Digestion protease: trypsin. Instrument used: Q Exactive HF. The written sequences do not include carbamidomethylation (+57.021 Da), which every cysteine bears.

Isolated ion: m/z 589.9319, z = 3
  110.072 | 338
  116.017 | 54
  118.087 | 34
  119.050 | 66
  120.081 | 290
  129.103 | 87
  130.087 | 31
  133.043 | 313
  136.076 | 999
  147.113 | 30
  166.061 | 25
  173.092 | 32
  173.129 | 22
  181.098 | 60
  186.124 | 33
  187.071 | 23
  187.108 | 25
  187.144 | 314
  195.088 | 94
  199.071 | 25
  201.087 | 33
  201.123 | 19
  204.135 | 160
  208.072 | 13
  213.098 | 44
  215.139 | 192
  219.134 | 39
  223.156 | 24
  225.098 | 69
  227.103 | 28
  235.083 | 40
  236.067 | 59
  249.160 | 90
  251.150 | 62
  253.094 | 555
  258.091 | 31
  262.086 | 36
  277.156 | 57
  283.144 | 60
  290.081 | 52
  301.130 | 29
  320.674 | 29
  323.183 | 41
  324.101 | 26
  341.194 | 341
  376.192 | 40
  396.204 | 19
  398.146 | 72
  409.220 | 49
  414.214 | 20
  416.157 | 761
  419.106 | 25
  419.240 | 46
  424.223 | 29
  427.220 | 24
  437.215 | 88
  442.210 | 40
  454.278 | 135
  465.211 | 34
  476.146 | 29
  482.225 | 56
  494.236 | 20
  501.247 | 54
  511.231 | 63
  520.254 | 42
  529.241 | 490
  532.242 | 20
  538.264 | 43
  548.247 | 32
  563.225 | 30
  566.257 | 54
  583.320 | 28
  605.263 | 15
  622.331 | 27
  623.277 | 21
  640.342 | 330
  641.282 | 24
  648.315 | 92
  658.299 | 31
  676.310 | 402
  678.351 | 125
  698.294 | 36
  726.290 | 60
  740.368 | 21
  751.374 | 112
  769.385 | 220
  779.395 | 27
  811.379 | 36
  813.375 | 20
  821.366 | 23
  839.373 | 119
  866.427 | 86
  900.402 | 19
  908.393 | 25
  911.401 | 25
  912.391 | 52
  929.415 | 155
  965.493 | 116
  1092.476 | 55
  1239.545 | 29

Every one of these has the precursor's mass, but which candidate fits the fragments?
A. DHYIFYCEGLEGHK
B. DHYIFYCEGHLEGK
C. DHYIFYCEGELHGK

C, i.e. DHYIFYCEGELHGK. b and y ions with a match: 15 for A, 15 for B and 17 for C.

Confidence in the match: high, 99%
Assignments:
H immonium 110.072
F immonium 120.081
y(1)-H2O+ 129.103
y(1)-NH3+ 130.087
C(cam) immonium 133.043
Y immonium 136.076
y(1)+ 147.113
y(2)-H2O+ 186.124
int EG 187.071
y(2)-NH3+ 187.108
int HG 195.088
y(2)+ 204.135
int LH-CO 223.156
a(2)+ 225.098
b(2)-H2O+ 235.083
int YI-CO 249.160
int LH 251.150
b(2)+ 253.094
int CE-CO 262.086
int YI 277.156
int CE 290.081
int HY 301.130
y(6)++ 320.674
y(3)-H2O+ 323.183
int YC 324.101
y(3)+ 341.194
y(7)-H2O++ 376.192
b(3)-H2O+ 398.146
int HYI 414.214
b(3)+ 416.157
int YIF 424.223
int GELH 437.215
y(4)+ 454.278
y(8)++ 465.211
int CEGE 476.146
a(4)+ 501.247
b(4)-H2O+ 511.231
b(4)+ 529.241
y(5)+ 583.320
y(6)-H2O+ 622.331
y(6)+ 640.342
a(5)+ 648.315
b(5)-H2O+ 658.299
b(5)+ 676.310
y(7)-H2O+ 751.374
y(7)+ 769.385
a(6)+ 811.379
b(6)-H2O+ 821.366
b(6)+ 839.373
y(8)-H2O+ 911.401
y(8)-NH3+ 912.391
y(8)+ 929.415
y(9)+ 1092.476
y(10)+ 1239.545